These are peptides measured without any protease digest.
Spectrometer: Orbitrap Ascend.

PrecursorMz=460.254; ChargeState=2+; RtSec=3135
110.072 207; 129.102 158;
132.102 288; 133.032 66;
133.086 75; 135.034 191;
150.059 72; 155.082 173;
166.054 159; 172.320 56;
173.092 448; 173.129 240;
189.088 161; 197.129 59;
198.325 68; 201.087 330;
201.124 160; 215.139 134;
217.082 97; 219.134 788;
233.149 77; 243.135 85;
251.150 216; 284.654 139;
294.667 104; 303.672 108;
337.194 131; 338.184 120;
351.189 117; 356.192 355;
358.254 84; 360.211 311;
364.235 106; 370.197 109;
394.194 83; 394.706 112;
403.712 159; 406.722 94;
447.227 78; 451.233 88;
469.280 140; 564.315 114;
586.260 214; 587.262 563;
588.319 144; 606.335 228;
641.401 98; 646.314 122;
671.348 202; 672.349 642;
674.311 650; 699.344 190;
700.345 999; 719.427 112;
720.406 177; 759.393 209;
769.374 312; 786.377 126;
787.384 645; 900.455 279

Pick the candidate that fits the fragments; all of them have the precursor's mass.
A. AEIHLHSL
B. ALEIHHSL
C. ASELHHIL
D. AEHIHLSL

Best fit: A
b and y ions with a match: 13 for A, 8 for B, 2 for C and 9 for D.

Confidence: firm, 99%
Peak annotations:
mz,ion
110.072,imm. H
132.102,y1
173.092,a2
201.087,b2
201.124,y2-H2O
219.134,y2
294.667,y5-H2O++
303.672,y5++
338.184,y3-H2O
351.189,b6++
356.192,y3
360.211,y6++
364.235,internal IHL
394.706,b7++
451.233,b4
469.280,y4
564.315,b5
588.319,y5-H2O
606.335,y5
719.427,y6